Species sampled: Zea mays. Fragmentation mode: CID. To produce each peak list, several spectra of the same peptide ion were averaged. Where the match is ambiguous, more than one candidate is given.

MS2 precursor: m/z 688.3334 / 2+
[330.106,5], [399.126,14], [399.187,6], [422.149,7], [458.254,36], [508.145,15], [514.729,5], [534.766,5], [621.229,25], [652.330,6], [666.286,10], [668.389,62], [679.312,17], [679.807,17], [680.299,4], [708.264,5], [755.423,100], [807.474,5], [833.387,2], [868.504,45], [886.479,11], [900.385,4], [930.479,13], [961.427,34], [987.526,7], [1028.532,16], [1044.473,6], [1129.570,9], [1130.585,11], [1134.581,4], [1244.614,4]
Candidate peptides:
  MDTC(+57.02)ISPLPDVK | 99%
PTMs: carbamidomethylation on C4 | Molecular formula: C58H98N14O20S2 | Order not fixed by the main ion series: P7-L8, P9-K12
Peak identities: b3-H2O 330.106 | y4 458.254 | b4 508.145 | b5 621.229 | y6 668.389 | precursor-H2O++ 679.312 | precursor-NH3++ 679.807 | precursor-NH3++ isotope 680.299 | b6 708.264 | y7 755.423 | y8 868.504 | b8-H2O 900.385 | y9 1028.532 | y10 1129.570 | y10 isotope 1130.585 | y11 1244.614